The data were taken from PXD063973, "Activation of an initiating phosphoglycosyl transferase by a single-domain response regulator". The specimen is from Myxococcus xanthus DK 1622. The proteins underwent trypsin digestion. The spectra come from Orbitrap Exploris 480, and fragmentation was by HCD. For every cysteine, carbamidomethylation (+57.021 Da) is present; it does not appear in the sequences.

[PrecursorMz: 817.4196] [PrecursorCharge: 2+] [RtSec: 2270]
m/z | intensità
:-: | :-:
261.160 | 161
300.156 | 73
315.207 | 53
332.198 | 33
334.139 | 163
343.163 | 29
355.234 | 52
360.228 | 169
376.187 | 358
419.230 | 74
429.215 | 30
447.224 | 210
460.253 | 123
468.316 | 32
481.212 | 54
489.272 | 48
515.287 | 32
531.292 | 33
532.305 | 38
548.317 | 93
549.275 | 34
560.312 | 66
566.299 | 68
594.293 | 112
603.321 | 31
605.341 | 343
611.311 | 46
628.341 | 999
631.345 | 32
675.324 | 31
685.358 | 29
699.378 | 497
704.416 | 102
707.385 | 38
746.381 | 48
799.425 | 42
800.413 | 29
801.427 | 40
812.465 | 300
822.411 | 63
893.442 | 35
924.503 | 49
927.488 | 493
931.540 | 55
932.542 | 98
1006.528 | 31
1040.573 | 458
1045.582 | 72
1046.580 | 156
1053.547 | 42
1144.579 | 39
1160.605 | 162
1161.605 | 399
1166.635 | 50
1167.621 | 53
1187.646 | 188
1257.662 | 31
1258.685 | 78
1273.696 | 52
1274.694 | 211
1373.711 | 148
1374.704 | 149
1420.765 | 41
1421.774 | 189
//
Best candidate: none found
Precursor neutral mass: 1632.825 Da